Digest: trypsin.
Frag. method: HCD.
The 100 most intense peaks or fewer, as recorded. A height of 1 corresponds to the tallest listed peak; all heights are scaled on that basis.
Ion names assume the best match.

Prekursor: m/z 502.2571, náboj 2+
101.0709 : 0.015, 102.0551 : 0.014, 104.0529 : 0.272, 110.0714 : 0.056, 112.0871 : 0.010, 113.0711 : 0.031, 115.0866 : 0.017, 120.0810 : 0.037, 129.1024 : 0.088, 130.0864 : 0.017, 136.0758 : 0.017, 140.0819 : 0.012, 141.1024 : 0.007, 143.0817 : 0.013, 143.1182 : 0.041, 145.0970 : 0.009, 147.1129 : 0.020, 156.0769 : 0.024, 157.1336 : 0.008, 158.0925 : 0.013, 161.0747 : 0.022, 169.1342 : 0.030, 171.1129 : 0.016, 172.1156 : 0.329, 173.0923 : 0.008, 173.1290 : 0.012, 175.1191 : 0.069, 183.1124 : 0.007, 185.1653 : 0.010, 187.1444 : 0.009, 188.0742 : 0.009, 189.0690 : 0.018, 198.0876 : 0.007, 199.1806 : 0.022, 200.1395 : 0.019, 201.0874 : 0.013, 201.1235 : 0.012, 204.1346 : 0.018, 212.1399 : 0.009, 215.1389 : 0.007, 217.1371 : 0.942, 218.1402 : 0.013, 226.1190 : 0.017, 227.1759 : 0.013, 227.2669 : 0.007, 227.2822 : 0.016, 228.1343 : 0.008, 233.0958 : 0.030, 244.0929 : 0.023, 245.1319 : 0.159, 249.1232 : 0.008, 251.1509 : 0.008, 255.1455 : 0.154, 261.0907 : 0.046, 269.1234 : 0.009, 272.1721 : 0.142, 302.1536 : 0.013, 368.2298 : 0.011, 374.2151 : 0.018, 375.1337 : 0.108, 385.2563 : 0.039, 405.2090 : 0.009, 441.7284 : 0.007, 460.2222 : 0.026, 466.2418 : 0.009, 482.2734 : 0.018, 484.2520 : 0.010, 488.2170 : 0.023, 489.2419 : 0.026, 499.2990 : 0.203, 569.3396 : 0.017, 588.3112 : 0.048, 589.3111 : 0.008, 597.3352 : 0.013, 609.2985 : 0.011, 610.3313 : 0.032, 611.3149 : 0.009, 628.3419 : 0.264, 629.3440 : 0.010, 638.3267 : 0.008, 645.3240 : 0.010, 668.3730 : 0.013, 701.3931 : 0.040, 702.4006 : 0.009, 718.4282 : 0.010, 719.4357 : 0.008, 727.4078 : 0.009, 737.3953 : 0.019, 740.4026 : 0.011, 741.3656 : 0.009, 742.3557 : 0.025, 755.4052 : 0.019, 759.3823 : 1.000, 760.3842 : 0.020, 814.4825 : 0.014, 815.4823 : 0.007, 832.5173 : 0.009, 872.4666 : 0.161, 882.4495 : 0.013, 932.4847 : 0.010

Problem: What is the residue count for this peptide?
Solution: Residues: 8.

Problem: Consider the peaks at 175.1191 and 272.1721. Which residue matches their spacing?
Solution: Gap: 97.0530 | Match: proline (P) | Residue mass: 97.0528

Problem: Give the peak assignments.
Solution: y1 +R 175.1191 | y2 +P 272.1721 | y3 +I 385.2563 | y4 +N 499.2990 | y5 +E 628.3419 | y6 +M 759.3823 | y7 +I 872.4666 | b2 +MI 245.1319 | y1-NH3 158.0925 | y2-NH3 255.1455 | y3-NH3 368.2298 | y4-NH3 482.2734 | y5-H2O 610.3313 | y5-NH3 611.3149 | y6-H2O 741.3656 | y6-NH3 742.3557 | a2 217.1371 | internal-NI-CO 200.1395 | internal-NI 228.1343 | internal-ME-CO 233.0958 | internal-EN 244.0929 | internal-ME 261.0907 | internal-MEN 375.1337 | internal-IMEN 488.2170 | immonium E 102.0551 | immonium M 104.0529 | immonium R-NH3 112.0871 | a2+i 218.1402 | y5+i 629.3440 | y6+i 760.3842

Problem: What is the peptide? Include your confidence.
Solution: MIMENIPR (firm, 99%)

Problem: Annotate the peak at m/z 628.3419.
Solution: The signal at m/z 628.3419 is annotated y5: the last 5 residues (ENIPR), charge 1+.

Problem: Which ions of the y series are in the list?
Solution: y1, y2, y3, y4, y5, y6 and y7.

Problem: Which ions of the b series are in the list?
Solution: b2.

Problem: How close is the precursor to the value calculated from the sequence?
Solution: Since the calculated m/z is 502.2568, the error works out to +0.6 ppm.